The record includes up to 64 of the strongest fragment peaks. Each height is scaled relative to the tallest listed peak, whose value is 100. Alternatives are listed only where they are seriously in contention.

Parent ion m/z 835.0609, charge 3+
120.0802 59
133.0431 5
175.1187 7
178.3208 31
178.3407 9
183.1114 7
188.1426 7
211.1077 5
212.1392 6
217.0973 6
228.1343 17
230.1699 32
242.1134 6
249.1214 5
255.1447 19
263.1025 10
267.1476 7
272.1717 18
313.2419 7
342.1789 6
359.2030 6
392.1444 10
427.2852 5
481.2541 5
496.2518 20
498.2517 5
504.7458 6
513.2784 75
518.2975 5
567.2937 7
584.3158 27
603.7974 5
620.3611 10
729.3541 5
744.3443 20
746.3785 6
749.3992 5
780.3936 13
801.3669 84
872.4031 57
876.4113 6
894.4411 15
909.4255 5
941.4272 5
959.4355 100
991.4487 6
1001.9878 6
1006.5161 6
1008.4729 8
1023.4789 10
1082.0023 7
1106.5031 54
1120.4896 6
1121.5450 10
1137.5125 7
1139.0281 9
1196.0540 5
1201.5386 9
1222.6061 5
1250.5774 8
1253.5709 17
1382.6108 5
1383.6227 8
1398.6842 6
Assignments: 959.4355 (y10), 801.3669 (y8), 513.2784 (y5), 120.0802 (imm F), 872.4031 (y9), 1106.5031 (y11), 230.1699 (intact tag), 584.3158 (y6), 744.3443 (y7), 496.2518 (y5-NH3), 255.1447 (y2-NH3), 272.1717 (y2), 228.1343 (b2), 1253.5709 (y12), 780.3936 (C(+57.02)K(+229.16)FD internal), 392.1444 (FDE internal), 620.3611 (K(+229.16)FD internal), 263.1025 (FD internal), 1383.6227 (y13 13C), 175.1187 (y1), 567.2937 (y6-NH3), 746.3785 (NNC(+57.02)K(+229.16) internal), 359.2030 (y3), 342.1789 (b3), 242.1134 (PGS internal), 1382.6108 (y13), 133.0431 (imm C(cam)), 749.3992 (K(+229.16)FDE internal), 941.4272 (y10-H2O), 211.1077 (b2-NH3), 518.2975 (C(+57.02)K(+229.16) internal)
Leading candidate: INNC(+57.02)K(+229.16)FDEFFSAGC(+57.02)APGSPR
Confidence: secure, 99%
Close rivals: -
Monoisotopic mass: 2502.1623 Da; Explained intensity: 74%; Cleavages seen: 14 of 19; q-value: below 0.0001; From protein: Serotransferrin (TF, Q29443); Location: 494-513; Taxon: Bos taurus; Neutral mass: 2502.161 Da; Order taken from the database: I1-N2, C4-D7, P16-G17

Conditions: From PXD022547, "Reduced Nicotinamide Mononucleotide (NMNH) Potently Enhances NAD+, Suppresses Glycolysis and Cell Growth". The origin of the sample is Homo sapiens. Sample conditions: material: cultured cells. Peptides were produced with trypsin as the protease. Mass spectrometer: Orbitrap Fusion Lumos. Fragmentation method: HCD.